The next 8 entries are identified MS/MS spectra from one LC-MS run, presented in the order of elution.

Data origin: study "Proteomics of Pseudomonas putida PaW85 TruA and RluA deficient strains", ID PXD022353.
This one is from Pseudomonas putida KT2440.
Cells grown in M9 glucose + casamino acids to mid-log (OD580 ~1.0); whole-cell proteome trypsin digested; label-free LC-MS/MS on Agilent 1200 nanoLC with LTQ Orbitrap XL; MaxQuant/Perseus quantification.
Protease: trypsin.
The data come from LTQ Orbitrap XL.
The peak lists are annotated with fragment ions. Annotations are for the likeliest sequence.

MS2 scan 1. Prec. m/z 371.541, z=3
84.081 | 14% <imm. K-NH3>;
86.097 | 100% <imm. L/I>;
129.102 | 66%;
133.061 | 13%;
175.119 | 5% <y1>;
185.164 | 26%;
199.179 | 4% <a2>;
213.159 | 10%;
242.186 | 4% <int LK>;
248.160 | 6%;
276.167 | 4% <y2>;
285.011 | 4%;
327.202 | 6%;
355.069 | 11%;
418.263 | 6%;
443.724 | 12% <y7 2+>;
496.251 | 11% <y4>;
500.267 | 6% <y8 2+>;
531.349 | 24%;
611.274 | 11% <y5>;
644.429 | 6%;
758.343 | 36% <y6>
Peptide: ILKFDGYTR
Assignment confidence: 99%
Explained intensity: 54%; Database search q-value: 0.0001; Residues the ladder does not order: G6-Y7

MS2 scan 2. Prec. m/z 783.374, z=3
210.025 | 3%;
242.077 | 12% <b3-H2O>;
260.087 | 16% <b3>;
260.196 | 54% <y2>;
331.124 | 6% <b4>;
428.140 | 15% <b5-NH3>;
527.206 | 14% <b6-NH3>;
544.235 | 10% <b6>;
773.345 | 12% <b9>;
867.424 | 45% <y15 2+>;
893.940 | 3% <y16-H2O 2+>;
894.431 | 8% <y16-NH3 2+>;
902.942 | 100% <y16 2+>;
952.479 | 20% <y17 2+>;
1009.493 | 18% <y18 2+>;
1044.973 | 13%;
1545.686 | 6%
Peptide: GSDANVAGTSNGKEWERDVDIK
Assignment confidence: 90%
Explained intensity: 94%; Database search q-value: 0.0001; Residues the ladder does not order: G1-D3, G8-T9, S10-D20, I21-K22

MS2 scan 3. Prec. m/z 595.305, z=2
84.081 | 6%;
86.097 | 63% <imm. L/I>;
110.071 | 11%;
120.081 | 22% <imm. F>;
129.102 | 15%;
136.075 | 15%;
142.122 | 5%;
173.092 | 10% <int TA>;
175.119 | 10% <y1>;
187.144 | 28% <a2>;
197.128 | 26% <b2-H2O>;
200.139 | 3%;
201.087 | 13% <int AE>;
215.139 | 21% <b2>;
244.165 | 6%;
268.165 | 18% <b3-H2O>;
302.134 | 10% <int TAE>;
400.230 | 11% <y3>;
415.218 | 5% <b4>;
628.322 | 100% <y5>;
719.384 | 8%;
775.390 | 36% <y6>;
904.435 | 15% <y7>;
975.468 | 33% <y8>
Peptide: LTAEFPMPQR
Assignment confidence: 99%
Explained intensity: 86%; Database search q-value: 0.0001; Residues the ladder does not order: L1-T2, P6-M7, P8-Q9

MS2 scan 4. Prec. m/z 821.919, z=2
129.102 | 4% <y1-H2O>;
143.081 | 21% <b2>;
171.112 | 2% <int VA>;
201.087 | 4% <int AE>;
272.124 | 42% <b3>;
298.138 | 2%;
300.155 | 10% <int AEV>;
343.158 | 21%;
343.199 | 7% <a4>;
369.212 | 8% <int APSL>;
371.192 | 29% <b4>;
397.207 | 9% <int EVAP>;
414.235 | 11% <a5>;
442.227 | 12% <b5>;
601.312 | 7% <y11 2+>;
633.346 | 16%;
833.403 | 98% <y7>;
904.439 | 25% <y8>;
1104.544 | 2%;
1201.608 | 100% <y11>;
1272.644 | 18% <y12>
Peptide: AAEVAPSLAPPEEFSK
Assignment confidence: 90%
Explained intensity: 91%; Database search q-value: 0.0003; Residues the ladder does not order: P6-L8, P10-K16

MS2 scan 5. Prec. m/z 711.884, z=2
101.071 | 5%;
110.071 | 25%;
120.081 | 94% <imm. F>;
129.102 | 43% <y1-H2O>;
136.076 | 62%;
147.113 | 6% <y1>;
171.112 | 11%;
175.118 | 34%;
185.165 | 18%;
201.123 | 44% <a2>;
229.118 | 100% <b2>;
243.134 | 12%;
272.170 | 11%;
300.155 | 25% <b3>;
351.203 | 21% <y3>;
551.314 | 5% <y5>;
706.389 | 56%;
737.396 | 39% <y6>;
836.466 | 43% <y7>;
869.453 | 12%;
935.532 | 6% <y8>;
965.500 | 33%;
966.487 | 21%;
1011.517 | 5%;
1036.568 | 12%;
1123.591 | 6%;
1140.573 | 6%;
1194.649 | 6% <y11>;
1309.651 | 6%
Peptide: IDASTVVWTVGFK
Assignment confidence: 99%
Explained intensity: 56%; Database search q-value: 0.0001; Residues the ladder does not order: I1-D2, S4-T5, T9-V10, G11-F12

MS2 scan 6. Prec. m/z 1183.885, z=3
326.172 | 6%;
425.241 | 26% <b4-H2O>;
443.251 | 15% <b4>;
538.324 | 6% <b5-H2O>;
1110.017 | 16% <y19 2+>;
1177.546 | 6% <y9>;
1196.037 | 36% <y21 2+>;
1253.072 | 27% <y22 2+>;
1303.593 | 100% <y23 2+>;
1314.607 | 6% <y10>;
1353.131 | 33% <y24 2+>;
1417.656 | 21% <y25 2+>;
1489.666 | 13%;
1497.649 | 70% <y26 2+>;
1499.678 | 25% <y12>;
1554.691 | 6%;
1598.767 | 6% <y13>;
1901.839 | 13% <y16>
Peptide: VIETLC[Carbamidomethyl]EVTNGDAFVTSDVGQHQMFAAQYYR
Assignment confidence: 90%
Explained intensity: 94%; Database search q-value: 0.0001; Residues the ladder does not order: V1-T4, G11-D12, A13-V15, T16-D18, G20-Q21, Q23-R31

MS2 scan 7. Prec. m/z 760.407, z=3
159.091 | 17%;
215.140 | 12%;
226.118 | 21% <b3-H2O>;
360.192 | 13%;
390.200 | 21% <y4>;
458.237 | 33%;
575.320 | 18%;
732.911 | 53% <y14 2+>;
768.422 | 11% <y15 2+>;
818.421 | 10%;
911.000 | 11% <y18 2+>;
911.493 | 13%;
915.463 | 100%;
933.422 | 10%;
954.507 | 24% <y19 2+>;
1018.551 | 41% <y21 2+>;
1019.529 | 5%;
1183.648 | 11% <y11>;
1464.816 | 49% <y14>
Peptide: GSVGASGDLAPLAHMSLVLLGEGK
Assignment confidence: 90%
Explained intensity: 51%; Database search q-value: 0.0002; Residues the ladder does not order: G1-V3, G4-A5, G7-L9, P11-A13, H14-L20, G21-K24

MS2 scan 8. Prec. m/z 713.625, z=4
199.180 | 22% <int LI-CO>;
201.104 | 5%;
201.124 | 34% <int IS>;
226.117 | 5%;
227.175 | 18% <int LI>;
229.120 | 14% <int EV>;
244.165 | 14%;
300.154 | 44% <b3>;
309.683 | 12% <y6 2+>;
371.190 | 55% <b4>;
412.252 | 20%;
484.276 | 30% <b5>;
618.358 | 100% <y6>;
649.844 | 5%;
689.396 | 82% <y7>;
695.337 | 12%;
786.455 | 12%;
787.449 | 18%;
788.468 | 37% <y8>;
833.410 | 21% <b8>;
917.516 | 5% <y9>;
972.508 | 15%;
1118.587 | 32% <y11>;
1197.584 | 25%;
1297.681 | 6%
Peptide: VAEALEYGM[Oxidation]VGVNTGLISNEVAPFGGIK
Assignment confidence: 90%
Explained intensity: 79%; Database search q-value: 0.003; Residues the ladder does not order: V1-E3, E6-G8, M9-I17, S18-N19, P23-K28